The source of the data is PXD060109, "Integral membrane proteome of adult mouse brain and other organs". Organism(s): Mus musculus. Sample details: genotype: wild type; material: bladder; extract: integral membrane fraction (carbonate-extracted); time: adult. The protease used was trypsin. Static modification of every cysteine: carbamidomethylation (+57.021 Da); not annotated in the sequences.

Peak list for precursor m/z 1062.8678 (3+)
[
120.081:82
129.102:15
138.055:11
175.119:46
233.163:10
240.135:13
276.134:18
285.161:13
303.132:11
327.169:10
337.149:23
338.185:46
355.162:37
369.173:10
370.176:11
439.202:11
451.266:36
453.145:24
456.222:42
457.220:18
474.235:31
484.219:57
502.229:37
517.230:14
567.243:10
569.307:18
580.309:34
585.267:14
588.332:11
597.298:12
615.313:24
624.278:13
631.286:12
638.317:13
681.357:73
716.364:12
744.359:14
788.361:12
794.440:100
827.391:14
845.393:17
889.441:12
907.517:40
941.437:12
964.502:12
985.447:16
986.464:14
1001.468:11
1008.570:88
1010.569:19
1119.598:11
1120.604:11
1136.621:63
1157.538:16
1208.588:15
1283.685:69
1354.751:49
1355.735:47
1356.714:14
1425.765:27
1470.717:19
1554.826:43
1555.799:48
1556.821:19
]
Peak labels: y1 +R (175.119) | y2 +Y (338.185) | y3 +I (451.266) | y4 +E (580.309) | y5 +T (681.357) | y6 +L (794.440) | y7 +I (907.517) | y8 +T (1008.570) | y9 +Q (1136.621) | y10 +F (1283.685) | y11 +A (1354.751) | y12 +A (1425.765) | y13 +E (1554.826) | b4 (355.162) | b5 +F (502.229) | b6 +I (615.313) | b7 +E (744.359) | b8 +T (845.393) | y9-NH3 (1119.598) | b4-H2O (337.149) | b5-H2O (484.219) | b6-H2O (597.298) | b8-H2O (827.391) | b10-H2O (985.447) | b10-NH3 (986.464) | a3 (240.135) | a4 (327.169) | a5 (474.235) | a7 (716.364) | internal-FQ (276.134) | internal-STN (303.132) | imm. F (120.081) | y9-NH3 iso1 (1120.604)
First choice: N[-17.0265]GLSFIETSALDSTNVEAAFQTILTEIYR, 65%